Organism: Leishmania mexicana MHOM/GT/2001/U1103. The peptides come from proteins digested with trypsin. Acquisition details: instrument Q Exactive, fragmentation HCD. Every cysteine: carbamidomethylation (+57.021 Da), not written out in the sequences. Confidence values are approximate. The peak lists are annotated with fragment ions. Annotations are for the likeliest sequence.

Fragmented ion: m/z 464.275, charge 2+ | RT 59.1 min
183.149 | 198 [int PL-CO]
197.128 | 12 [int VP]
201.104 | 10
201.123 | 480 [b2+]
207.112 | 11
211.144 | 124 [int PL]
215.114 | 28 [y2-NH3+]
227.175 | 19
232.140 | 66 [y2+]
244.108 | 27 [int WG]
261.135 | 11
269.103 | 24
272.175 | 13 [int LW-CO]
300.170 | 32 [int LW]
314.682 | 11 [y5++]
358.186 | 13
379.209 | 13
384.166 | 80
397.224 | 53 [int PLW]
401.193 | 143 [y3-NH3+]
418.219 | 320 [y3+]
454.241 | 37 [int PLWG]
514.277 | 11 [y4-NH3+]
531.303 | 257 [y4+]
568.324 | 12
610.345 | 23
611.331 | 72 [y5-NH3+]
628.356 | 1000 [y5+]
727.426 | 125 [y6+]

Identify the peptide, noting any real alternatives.
SLVPLWGR [99%]

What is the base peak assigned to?
What appears at m/z 628.356 is y5+, namely the last 5 residues (PLWGR), charge 1+.